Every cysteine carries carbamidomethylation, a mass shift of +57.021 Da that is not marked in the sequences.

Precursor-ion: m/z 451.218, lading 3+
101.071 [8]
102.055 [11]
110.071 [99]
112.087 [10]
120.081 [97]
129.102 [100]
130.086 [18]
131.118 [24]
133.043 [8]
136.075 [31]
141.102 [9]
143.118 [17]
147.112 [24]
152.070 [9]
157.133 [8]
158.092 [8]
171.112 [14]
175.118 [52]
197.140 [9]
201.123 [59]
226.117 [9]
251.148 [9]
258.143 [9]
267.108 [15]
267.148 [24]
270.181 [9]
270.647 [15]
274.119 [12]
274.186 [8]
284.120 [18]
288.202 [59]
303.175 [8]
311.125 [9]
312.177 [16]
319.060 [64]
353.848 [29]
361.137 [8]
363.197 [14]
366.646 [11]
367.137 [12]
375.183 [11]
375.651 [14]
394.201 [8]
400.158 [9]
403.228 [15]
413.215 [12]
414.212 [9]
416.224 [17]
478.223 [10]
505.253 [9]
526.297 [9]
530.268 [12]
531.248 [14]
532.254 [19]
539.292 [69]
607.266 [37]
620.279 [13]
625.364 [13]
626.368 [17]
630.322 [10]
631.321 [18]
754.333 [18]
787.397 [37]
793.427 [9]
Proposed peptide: DIHEM[Oxidation]GLHDLR
Confidence in the match: fairly high
Runners-up: none close
Matched intensity: 25%
Residues the ladder does not order: D1-I2, H3-L7
Ion assignments:
102.06  immonium E
110.07  immonium H
112.09  immonium R-NH3
158.09  y(1)-NH3
175.12  y(1)
201.12  a(2)
270.65  y(4)++
288.20  y(2)
375.18  y(9)+++
403.23  y(3)
793.43  y(7)-CH4SO

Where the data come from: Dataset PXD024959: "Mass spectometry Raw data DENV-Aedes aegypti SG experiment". Species listed for the study: Aedes aegypti and Dengue virus. Cleavage enzyme: trypsin.